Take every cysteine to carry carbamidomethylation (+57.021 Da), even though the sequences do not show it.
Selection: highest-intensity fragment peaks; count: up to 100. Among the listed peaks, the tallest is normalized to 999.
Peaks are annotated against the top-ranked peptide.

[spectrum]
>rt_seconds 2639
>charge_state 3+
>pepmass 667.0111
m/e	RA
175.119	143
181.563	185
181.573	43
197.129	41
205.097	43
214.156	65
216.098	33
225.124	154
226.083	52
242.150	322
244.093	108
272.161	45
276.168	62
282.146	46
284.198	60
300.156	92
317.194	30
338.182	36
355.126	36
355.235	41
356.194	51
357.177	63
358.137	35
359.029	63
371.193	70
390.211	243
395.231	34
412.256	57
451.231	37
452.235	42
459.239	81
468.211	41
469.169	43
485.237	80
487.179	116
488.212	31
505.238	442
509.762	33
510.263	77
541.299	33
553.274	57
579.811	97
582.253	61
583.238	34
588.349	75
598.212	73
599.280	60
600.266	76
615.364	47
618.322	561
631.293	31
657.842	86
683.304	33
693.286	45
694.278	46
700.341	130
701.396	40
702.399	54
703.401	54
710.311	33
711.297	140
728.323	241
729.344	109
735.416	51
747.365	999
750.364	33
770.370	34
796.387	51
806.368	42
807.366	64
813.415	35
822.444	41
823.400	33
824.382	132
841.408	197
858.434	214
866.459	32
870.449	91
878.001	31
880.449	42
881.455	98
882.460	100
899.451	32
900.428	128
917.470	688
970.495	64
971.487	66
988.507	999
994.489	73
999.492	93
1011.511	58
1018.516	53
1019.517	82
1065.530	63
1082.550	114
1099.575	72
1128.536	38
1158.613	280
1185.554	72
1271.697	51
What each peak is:
175.12  y1
214.16  a2
216.10  internal NT
225.12  b2-NH3
226.08  internal NE-H2O
242.15  b2
244.09  internal NE
272.16  internal K[Acetyl]E-CO
276.17  y2
282.15  internal K[Acetyl]E-H2O
284.20  internal LK[Acetyl]
300.16  internal K[Acetyl]E
338.18  b3-H2O
355.24  internal LK[Acetyl]A
356.19  b3
357.18  internal NEL
358.14  internal NEN
371.19  internal AK[Acetyl]E
390.21  y3
412.26  internal K[Acetyl]AK[Acetyl]
459.24  y7(2+)
468.21  b4-NH3
485.24  b4
487.18  internal NENE
488.21  y4-NH3
505.24  y4
541.30  internal K[Acetyl]AK[Acetyl]E
579.81  y9(2+)
582.25  b5-NH3
599.28  b5
618.32  y5
710.31  b6-H2O
711.30  b6-NH3
728.32  b6
747.37  y6
813.42  y13-H2O(2+)
823.40  b7-H2O
824.38  b7-NH3
841.41  b7
917.47  y7
970.50  y8-H2O
971.49  y8-NH3
988.51  y8
994.49  b8-NH3
1011.51  b8
1065.53  b9-NH3
1082.55  b9
1158.61  y9
1271.70  y10
Call: LQNENELK[Acetyl]AK[Acetyl]EIDNTR (prob. 0.90)
Modifications: acetylation on K8 and acetylation on K10
Theoretical neutral mass: 1998.0018 Da
Mass error: +4.8 ppm
Explained intensity: 71%
Bond coverage: 14 of 15
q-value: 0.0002
Protein's organism: Saccharomyces cerevisiae
Precursor neutral mass: 1998.011 Da
Order not fixed by the main ion series: L1-Q2

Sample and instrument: The origin of the sample is Saccharomyces cerevisiae. Recorded for this sample: material: cells; medium: medium lacking leucine and uracil. Digestion enzyme: trypsin. Fragmentation by HCD; spectra measured on Orbitrap Eclipse.